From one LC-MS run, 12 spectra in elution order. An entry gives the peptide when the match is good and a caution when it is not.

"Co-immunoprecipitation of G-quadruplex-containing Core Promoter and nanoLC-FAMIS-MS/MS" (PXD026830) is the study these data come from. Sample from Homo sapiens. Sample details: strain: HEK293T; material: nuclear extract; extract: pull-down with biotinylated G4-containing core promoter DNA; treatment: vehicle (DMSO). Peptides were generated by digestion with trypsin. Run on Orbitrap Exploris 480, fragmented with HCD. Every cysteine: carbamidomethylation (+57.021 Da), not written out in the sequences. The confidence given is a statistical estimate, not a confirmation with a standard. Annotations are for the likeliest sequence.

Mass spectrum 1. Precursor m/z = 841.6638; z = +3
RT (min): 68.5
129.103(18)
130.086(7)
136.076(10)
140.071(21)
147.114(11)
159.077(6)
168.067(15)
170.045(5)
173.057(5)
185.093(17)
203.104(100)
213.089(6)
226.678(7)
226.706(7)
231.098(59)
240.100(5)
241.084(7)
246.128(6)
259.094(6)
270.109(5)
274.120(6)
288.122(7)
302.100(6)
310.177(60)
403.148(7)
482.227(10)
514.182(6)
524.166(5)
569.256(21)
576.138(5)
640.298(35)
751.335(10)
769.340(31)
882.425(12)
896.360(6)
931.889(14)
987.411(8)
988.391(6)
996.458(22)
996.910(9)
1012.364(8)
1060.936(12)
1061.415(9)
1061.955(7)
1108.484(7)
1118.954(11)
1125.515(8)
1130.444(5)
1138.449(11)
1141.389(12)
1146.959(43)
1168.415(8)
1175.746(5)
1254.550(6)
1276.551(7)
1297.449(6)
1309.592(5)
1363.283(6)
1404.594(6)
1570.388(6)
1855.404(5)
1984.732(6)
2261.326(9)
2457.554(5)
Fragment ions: y1 (147.114) | y2 (310.177) | y4 (482.227) | y5 (569.256) | y6 (640.298) | y7 (769.340) | y8 (882.425) | y9 (996.458) | y10 (1125.515) | y11 (1276.551) | y12 (1404.594) | y15²⁺ (896.360) | y16²⁺ (931.889) | y18²⁺ (1060.936) | y20²⁺ (1146.959) | b2 (231.098) | b3 (288.122) | b4 (403.148) | y1-H2O (129.103) | y1-NH3 (130.086) | y7-H2O (751.335) | y10-NH3 (1108.484) | y17-H2O²⁺ (987.411) | y20-NH3²⁺ (1138.449) | b2-H2O (213.089) | b3-H2O (270.109) | b5-H2O (514.182) | a2 (203.104) | int AS (159.077) | int GD (173.057) | int EE-H2O (241.084) | int EE (259.094) | int EGD (302.100) | Imm-Y (136.076)
Match: TEGDEEAEEEQEENLEASGDYK and a sodium ion in place of a proton (+21.982 Da), position not fixed by the fragments
Est. probability: 90%

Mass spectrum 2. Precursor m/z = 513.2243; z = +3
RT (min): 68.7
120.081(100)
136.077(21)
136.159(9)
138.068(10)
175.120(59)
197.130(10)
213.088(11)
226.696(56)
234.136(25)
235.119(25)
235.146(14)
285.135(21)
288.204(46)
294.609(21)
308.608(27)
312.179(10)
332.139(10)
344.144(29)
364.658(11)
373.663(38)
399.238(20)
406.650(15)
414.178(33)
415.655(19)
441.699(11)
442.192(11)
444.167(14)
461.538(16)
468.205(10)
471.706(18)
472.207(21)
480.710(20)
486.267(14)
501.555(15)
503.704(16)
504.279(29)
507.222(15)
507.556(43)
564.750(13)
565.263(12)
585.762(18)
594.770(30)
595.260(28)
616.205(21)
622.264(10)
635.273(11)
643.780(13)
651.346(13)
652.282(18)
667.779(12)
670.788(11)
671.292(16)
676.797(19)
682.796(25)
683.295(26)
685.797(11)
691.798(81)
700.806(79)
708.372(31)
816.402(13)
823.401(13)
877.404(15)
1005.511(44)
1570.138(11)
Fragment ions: y1 (175.120) | y2 (288.204) | y4 (504.279) | y5 (651.346) | y6 (708.372) | y7 (823.401) | y10²⁺ (594.770) | y11²⁺ (652.282) | y12²⁺ (700.806) | b2 (235.119) | b5 (616.205) | b5²⁺ (308.608) | b7²⁺ (415.655) | b8²⁺ (444.167) | y3-H2O (399.238) | y4-H2O (486.267) | y10-H2O²⁺ (585.762) | y12-H2O²⁺ (691.798) | b3-H2O (332.139) | b7-H2O²⁺ (406.650) | prec-H2O³⁺ (507.222) | prec-NH3³⁺ (507.556) | int PD (213.088) | Imm-F (120.081)
Match: HPDVEVDGFSELR and a calcium ion in place of two protons (+37.947 Da), position not fixed by the fragments
Est. probability: 90%

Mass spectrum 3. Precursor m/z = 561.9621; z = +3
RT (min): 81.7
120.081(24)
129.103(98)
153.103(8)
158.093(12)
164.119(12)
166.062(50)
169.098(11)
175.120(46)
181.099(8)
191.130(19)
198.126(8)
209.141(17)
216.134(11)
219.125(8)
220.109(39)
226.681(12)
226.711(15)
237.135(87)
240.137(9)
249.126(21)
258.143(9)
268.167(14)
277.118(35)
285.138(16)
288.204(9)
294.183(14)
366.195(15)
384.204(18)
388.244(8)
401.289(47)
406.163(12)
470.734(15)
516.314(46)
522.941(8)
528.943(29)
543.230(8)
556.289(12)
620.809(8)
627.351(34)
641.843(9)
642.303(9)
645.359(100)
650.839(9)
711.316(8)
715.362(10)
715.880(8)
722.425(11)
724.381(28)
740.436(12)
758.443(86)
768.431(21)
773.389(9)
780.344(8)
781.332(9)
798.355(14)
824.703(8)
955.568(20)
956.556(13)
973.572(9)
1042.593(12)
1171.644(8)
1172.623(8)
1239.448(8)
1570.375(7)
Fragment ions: y1 (175.120) | y2 (288.204) | y3 (401.289) | y4 (516.314) | y5 (645.359) | y6 (758.443) | y8 (973.572) | y9 (1042.593) | y10 (1171.644) | y11²⁺ (650.839) | y12²⁺ (724.381) | y13³⁺ (528.943) | b2 (237.135) | b3 (384.204) | b6 (711.316) | b11²⁺ (642.303) | y1-NH3 (158.093) | y5-H2O (627.351) | y6-H2O (740.436) | y8-H2O (955.568) | y8-NH3 (956.556) | y11-H2O²⁺ (641.843) | b2-H2O (219.125) | b3-H2O (366.195) | a2 (209.141) | prec-NH3³⁺ (556.289) | int SK-H2O (198.126) | int SK (216.134) | int FE-CO (249.126) | int FE (277.118) | int HF (285.138) | int FEE (406.163) | Imm-F (120.081)
Match: VHFEES[Dehydrated]SKLEDLLR
Est. probability: 45%
Other possibilities: VHFEESS[Dehydrated]KLEDLLR (20%); VHFEE[Dehydrated]SSKLEDLLR (15%); VHFE[Dehydrated]ESSKLEDLLR (10%)

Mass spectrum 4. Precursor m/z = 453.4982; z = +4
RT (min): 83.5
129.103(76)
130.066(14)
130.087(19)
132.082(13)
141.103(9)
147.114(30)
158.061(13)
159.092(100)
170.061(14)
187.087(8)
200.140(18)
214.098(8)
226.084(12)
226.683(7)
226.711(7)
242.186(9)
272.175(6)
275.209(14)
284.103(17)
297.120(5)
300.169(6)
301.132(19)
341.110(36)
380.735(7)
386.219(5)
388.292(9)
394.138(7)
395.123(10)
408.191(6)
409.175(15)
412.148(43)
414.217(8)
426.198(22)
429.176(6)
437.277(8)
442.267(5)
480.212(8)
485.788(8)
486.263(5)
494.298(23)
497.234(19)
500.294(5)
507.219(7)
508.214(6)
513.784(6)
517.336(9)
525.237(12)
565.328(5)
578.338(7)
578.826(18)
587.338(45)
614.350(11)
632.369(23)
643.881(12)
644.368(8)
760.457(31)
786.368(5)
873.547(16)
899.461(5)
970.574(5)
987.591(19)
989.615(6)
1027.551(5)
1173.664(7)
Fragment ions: y1 (147.114) | y2 (275.209) | y3 (388.292) | y4 (517.336) | y5 (632.369) | y6 (760.457) | y6²⁺ (380.735) | y7 (873.547) | y7²⁺ (437.277) | y8 (987.591) | y8²⁺ (494.298) | y9 (1173.664) | y9²⁺ (587.338) | y10²⁺ (643.881) | b3 (297.120) | b4 (412.148) | b5 (525.237) | y1-H2O (129.103) | y1-NH3 (130.087) | y5-H2O (614.350) | y8-NH3 (970.574) | y8-NH3²⁺ (485.788) | y9-H2O²⁺ (578.338) | y9-NH3²⁺ (578.826) | b4-H2O (394.138) | b4-NH3 (395.123) | b5-H2O (507.219) | b5-NH3 (508.214) | int QN[Ammonia-loss] (226.084) | int IK (242.186) | int WN (301.132) | int QN[Ammonia-loss]D (341.110) | int IWN (414.217) | Imm-W (159.092)
Match: AQN[Ammonia-loss]DLIWNIKDELKK
Est. probability: 45%
Other possibilities: AQ[Ammonia-loss]NDLIWNIKDELKK (30%)

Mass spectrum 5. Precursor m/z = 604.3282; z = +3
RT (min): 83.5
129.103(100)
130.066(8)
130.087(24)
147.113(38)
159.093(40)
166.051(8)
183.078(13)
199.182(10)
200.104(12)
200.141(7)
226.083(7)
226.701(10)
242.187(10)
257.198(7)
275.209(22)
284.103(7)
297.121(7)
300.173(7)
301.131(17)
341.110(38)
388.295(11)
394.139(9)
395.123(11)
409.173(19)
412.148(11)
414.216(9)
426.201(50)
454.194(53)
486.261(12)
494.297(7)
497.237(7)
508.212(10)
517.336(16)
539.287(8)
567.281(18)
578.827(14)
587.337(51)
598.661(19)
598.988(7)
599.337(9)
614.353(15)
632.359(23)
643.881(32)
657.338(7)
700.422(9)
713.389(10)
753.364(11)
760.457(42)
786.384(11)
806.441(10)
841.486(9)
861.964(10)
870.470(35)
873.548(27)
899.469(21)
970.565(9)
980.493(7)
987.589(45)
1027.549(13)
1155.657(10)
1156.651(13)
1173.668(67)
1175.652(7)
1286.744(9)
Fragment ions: y1 (147.113) | y2 (275.209) | y3 (388.295) | y4 (517.336) | y5 (632.359) | y6 (760.457) | y7 (873.548) | y8 (987.589) | y8²⁺ (494.297) | y9 (1173.668) | y9²⁺ (587.337) | y10 (1286.744) | y10²⁺ (643.881) | y11²⁺ (700.422) | y13²⁺ (806.441) | y14²⁺ (870.470) | b2 (200.104) | b3 (297.121) | b4 (412.148) | y1-H2O (129.103) | y1-NH3 (130.087) | y2-H2O (257.198) | y5-H2O (614.353) | y8-NH3 (970.565) | y9-H2O (1155.657) | y9-NH3 (1156.651) | y9-NH3²⁺ (578.827) | y14-NH3²⁺ (861.964) | b2-NH3 (183.078) | b4-H2O (394.139) | b4-NH3 (395.123) | prec-NH3³⁺ (598.661) | int QN[Ammonia-loss] (226.083) | int IK (242.187) | int IW (300.173) | int WN (301.131) | int QN[Ammonia-loss]D (341.110) | int IWN (414.216) | int QN[Ammonia-loss]DL (454.194) | int IKDE (486.261) | Imm-W (159.093)
Match: AQN[Ammonia-loss]DLIWNIKDELKK
Est. probability: 70%
Other possibilities: AQ[Ammonia-loss]NDLIWNIKDELKK (5%)

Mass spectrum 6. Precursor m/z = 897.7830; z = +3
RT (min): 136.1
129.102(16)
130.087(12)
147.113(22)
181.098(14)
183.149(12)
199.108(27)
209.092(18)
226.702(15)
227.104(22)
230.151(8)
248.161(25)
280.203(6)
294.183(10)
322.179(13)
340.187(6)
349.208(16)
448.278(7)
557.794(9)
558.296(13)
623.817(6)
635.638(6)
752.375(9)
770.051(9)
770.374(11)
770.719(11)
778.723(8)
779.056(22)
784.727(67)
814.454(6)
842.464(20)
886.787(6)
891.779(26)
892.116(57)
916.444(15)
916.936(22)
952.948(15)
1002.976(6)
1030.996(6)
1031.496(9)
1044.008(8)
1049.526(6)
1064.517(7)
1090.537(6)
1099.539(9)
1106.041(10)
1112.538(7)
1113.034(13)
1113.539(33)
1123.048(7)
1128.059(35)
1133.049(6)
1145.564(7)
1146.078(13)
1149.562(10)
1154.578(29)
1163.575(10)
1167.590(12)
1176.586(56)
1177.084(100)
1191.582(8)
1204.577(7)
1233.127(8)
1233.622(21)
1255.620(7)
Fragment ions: no assignments
Match: not identified

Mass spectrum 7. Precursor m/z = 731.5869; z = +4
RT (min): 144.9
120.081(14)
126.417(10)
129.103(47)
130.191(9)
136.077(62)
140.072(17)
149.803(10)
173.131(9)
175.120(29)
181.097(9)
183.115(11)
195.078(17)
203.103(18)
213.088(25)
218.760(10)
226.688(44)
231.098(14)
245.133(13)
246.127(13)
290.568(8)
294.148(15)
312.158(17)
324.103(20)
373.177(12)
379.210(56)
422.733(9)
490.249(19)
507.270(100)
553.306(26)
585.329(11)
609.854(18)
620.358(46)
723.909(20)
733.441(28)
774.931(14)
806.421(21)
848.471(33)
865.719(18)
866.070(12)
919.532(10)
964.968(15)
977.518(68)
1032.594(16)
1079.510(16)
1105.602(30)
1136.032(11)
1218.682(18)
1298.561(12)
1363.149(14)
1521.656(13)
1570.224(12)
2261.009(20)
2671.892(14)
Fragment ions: y1 (175.120) | y3 (379.210) | y4 (507.270) | y5 (620.358) | y6 (733.441) | y7 (848.471) | y8 (977.518) | y9 (1105.602) | y9²⁺ (553.306) | y10 (1218.682) | y10²⁺ (609.854) | y12²⁺ (723.909) | y16²⁺ (964.968) | y18²⁺ (1079.510) | y19²⁺ (1136.032) | b2 (231.098) | y4-NH3 (490.249) | b2-H2O (213.088) | b3-H2O (312.158) | a2 (203.103) | int YC (324.103) | int KED (373.177) | Imm-F (120.081) | Imm-Y (136.077)
Match: ETVYCLNDDDETEVLKEDIIQGFR plus a sodium ion in place of a proton (+21.982 Da), site not determined
Est. probability: 90%

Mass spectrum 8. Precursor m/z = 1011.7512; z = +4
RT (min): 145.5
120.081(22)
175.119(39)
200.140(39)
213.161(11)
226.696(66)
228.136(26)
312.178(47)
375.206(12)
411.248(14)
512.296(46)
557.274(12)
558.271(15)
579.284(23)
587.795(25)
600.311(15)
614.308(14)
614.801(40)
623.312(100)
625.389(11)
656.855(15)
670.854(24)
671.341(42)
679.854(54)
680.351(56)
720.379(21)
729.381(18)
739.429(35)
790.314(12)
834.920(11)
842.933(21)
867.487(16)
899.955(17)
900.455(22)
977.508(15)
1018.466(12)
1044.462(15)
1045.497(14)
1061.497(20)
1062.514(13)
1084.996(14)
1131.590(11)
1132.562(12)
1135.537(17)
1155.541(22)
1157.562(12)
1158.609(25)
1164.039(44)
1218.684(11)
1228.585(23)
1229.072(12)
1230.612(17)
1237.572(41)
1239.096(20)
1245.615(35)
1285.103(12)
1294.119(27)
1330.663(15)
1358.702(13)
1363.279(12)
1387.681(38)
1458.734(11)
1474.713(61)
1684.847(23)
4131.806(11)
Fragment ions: y1 (175.119) | y2 (312.178) | y3 (411.248) | y4 (512.296) | y5 (625.389) | y6 (739.429) | y7 (867.487) | y9 (1158.609) | y11 (1330.663) | y12 (1387.681) | y13 (1474.713) | y15 (1684.847) | y15²⁺ (842.933) | y16²⁺ (899.955) | y16³⁺ (600.311) | y20²⁺ (1084.996) | y21²⁺ (1135.537) | y22²⁺ (1164.039) | y23²⁺ (1237.572) | y24²⁺ (1294.119) | b2 (228.136) | b3 (375.206) | b9 (1061.497) | b10²⁺ (587.795) | b11 (1245.615) | b11²⁺ (623.312) | b12 (1358.702) | b12²⁺ (679.854) | b13²⁺ (729.381) | y22-NH3²⁺ (1155.541) | y23-NH3²⁺ (1229.072) | y24-H2O²⁺ (1285.103) | b5-H2O (557.274) | b9-NH3 (1044.462) | b10-NH3 (1157.562) | b10-NH3²⁺ (579.284) | b11-NH3 (1228.585) | b11-H2O²⁺ (614.308) | b11-NH3²⁺ (614.801) | b12-H2O²⁺ (670.854) | b12-NH3²⁺ (671.341) | b13-H2O²⁺ (720.379) | a2 (200.140) | int LV (213.161) | Imm-F (120.081) | b12²⁺ 13C (680.351) | y16²⁺ 13C (900.455)
Match: QVFAENKDEIALVLFGTDGT[Dehydrated]DNPLSGGDQYQNITVHR
Est. probability: 35%
Other possibilities: QVFAENKDEIALVLFGTD[Dehydrated]GTDNPLSGGDQYQNITVHR (25%); QVFAENKDEIALVLFGTDGTD[Dehydrated]NPLSGGDQYQNITVHR (25%); QVFAENKDEIALVLFGT[Dehydrated]DGTDNPLSGGDQYQNITVHR (5%)

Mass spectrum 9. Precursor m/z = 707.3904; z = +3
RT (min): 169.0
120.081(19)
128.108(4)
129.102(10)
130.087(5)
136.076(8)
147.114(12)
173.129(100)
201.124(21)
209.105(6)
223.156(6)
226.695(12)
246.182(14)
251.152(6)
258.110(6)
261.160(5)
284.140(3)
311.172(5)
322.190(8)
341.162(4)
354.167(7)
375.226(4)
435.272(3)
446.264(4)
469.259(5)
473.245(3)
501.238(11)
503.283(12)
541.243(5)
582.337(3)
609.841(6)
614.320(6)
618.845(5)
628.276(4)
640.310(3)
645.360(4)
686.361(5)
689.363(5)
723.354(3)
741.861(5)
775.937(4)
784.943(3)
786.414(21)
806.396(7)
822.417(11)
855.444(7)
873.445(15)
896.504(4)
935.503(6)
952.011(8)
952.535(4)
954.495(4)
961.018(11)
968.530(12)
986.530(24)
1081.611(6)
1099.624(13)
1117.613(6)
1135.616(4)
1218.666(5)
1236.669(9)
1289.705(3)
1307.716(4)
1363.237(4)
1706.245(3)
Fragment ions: no assignments
Match: unassigned

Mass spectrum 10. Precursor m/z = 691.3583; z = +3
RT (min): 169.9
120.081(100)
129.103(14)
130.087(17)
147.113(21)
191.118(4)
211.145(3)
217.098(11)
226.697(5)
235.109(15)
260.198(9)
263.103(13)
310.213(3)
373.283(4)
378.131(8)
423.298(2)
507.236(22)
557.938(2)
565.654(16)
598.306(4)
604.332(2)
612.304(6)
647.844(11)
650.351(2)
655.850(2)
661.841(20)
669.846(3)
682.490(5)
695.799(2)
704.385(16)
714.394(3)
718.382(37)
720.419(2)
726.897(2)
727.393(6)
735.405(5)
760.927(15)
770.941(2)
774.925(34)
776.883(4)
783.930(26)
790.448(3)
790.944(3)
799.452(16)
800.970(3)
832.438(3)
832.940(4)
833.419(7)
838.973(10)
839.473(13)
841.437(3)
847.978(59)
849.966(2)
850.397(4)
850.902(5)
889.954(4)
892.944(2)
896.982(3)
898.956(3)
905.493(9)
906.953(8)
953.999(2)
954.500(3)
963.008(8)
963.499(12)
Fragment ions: no assignments
Match: not identified

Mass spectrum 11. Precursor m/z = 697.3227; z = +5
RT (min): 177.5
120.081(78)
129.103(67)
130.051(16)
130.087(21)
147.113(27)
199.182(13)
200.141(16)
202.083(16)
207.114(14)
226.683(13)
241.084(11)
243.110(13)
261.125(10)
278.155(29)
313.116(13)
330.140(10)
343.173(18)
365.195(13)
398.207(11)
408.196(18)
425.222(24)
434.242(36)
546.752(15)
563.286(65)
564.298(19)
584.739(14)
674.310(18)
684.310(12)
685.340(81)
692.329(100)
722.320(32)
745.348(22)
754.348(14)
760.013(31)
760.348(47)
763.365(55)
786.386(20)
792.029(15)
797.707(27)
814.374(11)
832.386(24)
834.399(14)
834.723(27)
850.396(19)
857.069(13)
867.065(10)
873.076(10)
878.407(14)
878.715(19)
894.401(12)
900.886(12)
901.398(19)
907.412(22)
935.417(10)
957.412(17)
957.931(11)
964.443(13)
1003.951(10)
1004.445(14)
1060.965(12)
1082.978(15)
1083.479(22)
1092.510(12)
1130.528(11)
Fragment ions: y1 (147.113) | y2 (278.155) | y3 (425.222) | y5 (685.340) | y5²⁺ (343.173) | y6 (786.386) | y9 (1130.528) | y14²⁺ (900.886) | y15²⁺ (957.412) | y16³⁺ (684.310) | y17²⁺ (1082.978) | y17³⁺ (722.320) | y18³⁺ (760.013) | y19³⁺ (797.707) | y21³⁺ (878.407) | y22³⁺ (907.412) | b2 (200.141) | b4 (434.242) | b5 (563.286) | b6 (692.329) | b7 (763.365) | b8 (850.396) | b9 (964.443) | b10 (1092.510) | b10²⁺ (546.752) | y1-H2O (129.103) | y1-NH3 (130.087) | y2-NH3 (261.125) | y3-NH3 (408.196) | b6-H2O (674.310) | b7-H2O (745.348) | b8-H2O (832.386) | int SN (202.083) | int NQ (243.110) | int SNQ (330.140) | int INH (365.195) | Imm-F (120.081) | y18³⁺ 13C (760.348) | y17²⁺ 13C (1083.479)
Match: KASFEEASNQLINHIEQFLDTNETPYFMK + a calcium ion in place of two protons (+37.947 Da) (site open)
Est. probability: 90%

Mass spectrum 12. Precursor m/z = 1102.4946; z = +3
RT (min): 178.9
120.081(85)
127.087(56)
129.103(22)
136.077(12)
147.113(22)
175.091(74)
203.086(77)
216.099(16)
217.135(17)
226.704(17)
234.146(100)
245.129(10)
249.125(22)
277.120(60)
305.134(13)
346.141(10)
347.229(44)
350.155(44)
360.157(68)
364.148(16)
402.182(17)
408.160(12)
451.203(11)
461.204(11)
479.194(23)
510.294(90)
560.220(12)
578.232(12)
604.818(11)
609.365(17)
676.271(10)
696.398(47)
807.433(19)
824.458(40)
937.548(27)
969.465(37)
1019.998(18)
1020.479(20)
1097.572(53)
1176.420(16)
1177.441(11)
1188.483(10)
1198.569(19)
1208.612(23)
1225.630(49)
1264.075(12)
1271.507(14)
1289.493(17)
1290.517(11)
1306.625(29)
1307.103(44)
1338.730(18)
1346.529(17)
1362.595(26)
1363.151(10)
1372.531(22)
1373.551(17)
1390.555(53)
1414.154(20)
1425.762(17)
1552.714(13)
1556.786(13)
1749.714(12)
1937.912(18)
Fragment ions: y1 (147.113) | y2 (234.146) | y3 (347.229) | y4 (510.294) | y5 (609.365) | y6 (696.398) | y7 (824.458) | y8 (937.548) | y9 (1097.572) | y10 (1225.630) | y11 (1338.730) | y12 (1425.762) | y13 (1556.786) | y16 (1937.912) | y16²⁺ (969.465) | y17²⁺ (1019.998) | y20²⁺ (1198.569) | y22²⁺ (1306.625) | y24²⁺ (1414.154) | b2 (203.086) | b3 (350.155) | b4 (479.194) | b15 (1749.714) | y1-H2O (129.103) | y7-NH3 (807.433) | y10-NH3 (1208.612) | b6-H2O (676.271) | a2 (175.091) | a4 (451.203) | int SQ (216.099) | int PF-CO (217.135) | int PF (245.129) | int FE-CO (249.125) | int FE (277.120) | int IQC (402.182) | int MFE (408.160) | Imm-F (120.081) | Imm-Y (136.077)
Match: AMFESQSEDELTPFDMSIQCIQSVYISK with a sodium ion in place of a proton (+21.982 Da); the site is not settled
Est. probability: 90%